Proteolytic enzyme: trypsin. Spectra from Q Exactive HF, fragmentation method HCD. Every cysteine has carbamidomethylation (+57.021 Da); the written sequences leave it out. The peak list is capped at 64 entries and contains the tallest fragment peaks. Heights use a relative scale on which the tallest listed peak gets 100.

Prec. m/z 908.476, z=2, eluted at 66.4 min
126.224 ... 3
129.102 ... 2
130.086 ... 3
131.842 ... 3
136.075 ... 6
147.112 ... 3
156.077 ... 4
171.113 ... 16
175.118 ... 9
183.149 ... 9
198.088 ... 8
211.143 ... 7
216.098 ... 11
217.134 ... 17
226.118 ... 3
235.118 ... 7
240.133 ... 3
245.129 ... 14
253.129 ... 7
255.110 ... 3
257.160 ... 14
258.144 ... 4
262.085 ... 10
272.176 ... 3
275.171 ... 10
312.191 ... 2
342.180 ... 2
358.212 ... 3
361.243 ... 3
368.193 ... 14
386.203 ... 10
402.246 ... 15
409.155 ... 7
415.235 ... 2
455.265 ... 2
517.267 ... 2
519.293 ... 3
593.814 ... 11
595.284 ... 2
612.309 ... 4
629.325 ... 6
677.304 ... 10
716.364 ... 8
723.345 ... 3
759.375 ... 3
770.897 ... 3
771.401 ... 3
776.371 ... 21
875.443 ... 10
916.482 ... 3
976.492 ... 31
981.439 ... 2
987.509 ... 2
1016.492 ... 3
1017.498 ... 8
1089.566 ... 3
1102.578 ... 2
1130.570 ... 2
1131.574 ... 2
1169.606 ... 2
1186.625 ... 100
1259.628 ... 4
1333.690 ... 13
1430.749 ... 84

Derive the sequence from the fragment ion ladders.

At charge 2+, a precursor m/z of 908.476 gives a neutral mass of 1814.937 Da.

y ladder as read from the C-terminus, with water plus a proton (19.018) as the base:
y1 175.118: +156.100 = R
y3 402.246: +227.128 = tentatively A + R, or L/I + N, or Q + V, order unknown
y4 517.267: +115.021 = D
y5 677.304: +160.037 = C(+57.02)
y6 776.371: +99.067 = V
y7 875.443: +99.072 = V
y8 976.492: +101.049 = T
y9 1089.566: +113.074 = L/I
y10 1186.625: +97.059 = P
y11 1333.690: +147.065 = F
y12 1430.749: +97.059 = P
Gap between the last y ion and the whole peptide (MH+): 385.20 = unidentified residues

b-ion ladder, read starting at the N-terminus, from a single proton (1.007):
b2 171.113: +170.106 = tentatively A + V, or G + L/I, order unknown
b3 258.144: +87.031 = S
b4 386.203: +128.059 = Q

So far the sequence reads [170.106 Da]SQPFPLTVVCD[227.128 Da]R, with masses in place of the unread parts. L is written for L/I.

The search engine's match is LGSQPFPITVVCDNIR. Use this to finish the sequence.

170.106 Da is LG, whose residues add up to 170.106.
227.128 Da is NI, whose residues add up to 227.127.
Whole peptide: calculated 1814.935 Da, measured 1814.937.

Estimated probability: 0.99
Identified fragments:
mz,ion
1186.63,y10
1430.75,y12
976.49,y8
776.37,y6
217.13,int(PF-CO)
171.11,b2
402.25,y3
368.19,b4-H2O
245.13,int(PF)
1333.69,y11
216.10,int(SQ)
593.81,y10^2
875.44,y7
677.30,y5
386.20,b4
175.12,y1
183.15,int(PI-CO)
198.09,int(SQ-H2O)
211.14,int(PI)
612.31,b6-H2O
258.14,b3
1089.57,y9
358.21,int(FPI)
240.13,b3-H2O
771.40,y13-NH3^2
770.90,y13-H2O^2
226.12,int(QP)
455.27,int(PFPI)
1169.61,y10-NH3
517.27,y4
312.19,int(PIT)
342.18,int(PFP)